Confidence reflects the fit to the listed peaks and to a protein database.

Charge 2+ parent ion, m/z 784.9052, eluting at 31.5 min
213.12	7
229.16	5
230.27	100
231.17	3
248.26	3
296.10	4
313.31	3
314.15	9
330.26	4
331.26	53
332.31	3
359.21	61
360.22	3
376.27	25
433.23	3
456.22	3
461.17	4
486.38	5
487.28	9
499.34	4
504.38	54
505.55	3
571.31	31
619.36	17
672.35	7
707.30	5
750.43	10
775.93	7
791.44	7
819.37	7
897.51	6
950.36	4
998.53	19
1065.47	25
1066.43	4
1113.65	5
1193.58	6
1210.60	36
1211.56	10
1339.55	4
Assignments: 359.21 [b1], 504.38 [y2], 331.26 [a1], 1210.60 [y8], 571.31 [b3], 1065.47 [b7], 376.27 [y1], 998.53 [y6], 619.36 [y3], 750.43 [y4], 1211.56 [y8+i], 487.28 [y2-17], 791.44 [a5], 672.35 [b4], 775.93 [prec-18^2], 819.37 [b5], 897.51 [y5], 1113.65 [y7], 486.38 [y2-18], 1066.43 [b7+i], 950.36 [b6], 505.55 [y2+i], 360.22 [b1+i], 456.22 [b2]
Top hit: (tmt)-EPDTFMDQK(tmt) (almost certain)
Mods: a TMT 6/10/11-plex tag on the N-terminus and a TMT 6/10/11-plex tag on K9
Mass error: +0.0 ppm
Bond coverage: 8 of 8
Protein: Cadherin-1 (Cdh1, P09803)
Residues: 514-522

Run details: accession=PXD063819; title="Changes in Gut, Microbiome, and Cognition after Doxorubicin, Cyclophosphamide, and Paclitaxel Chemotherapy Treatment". The sample was obtained from Mus musculus. Digestion was done with trypsin. Mass spectrometer used: Orbitrap Eclipse. Fragment m/z values are accurate only to about 0.5.